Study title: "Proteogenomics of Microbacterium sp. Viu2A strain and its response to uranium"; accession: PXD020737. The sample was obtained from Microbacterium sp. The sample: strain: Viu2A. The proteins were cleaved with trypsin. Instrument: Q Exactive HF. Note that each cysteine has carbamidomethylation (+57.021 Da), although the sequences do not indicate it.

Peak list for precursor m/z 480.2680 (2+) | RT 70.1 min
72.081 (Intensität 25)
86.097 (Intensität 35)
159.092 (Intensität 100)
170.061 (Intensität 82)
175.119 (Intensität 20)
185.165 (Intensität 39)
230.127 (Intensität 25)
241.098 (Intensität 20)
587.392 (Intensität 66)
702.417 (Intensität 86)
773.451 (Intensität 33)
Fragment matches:
  159.092 imm(W)
  702.417 y6
  587.392 y5
  86.097 imm(L/I)
  773.451 y7
  72.081 imm(V)
  230.127 a2
  175.119 y1
Likeliest peptide: WADSLIVR
Reliability: confident, 99%
PTMs: none | Chemical formula: C44H70N12O12 | Theoretical neutral mass: 958.5236 Da | Mass error: -2.3 ppm | Intensity explained: 73% | Bonds covered: 4 of 7 | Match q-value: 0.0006 | Measured neutral mass: 958.521 Da